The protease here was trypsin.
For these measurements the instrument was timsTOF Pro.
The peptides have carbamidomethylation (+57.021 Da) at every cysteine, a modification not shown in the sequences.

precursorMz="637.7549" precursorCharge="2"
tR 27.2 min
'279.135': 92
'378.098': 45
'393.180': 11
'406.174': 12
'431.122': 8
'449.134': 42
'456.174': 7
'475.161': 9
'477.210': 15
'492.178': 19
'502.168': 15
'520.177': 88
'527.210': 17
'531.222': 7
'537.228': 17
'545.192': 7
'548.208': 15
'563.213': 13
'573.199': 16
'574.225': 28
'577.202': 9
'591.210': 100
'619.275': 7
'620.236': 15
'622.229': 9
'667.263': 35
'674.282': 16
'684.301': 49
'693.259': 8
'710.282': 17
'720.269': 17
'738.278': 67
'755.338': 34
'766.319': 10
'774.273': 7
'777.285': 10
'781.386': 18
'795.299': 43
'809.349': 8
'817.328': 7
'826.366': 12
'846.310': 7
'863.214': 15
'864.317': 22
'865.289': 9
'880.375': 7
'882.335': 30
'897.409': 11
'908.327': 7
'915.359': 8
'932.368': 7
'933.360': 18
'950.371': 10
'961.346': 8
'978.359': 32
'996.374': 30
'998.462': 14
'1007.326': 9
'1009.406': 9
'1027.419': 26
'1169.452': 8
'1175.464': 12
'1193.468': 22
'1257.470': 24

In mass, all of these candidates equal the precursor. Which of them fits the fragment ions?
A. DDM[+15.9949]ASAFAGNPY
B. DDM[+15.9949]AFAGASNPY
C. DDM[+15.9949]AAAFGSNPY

Which one? C, DDM[+15.9949]AAAFGSNPY. b and y ions matched in the spectrum: 8 for A, 9 for B and 14 for C.

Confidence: 99%
Labelled peaks: 279.135 is y2 | 378.098 is b3 | 393.180 is y3 | 406.174 is internal-FGSN | 431.122 is b4-H2O | 449.134 is b4 | 456.174 is b5-CH4SO | 492.178 is a5 | 520.177 is b5 | 527.210 is b6-CH4SO | 537.228 is y5 | 563.213 is a6 | 573.199 is b6-H2O | 591.210 is b6 | 674.282 is b7-CH4SO | 684.301 is y6 | 710.282 is a7 | 720.269 is b7-H2O | 738.278 is b7 | 755.338 is y7 | 777.285 is b8-H2O | 795.299 is b8 | 809.349 is y8-NH3 | 864.317 is b9-H2O | 882.335 is b9 | 897.409 is y9 | 978.359 is b10-H2O | 996.374 is b10 | 1027.419 is y10-NH3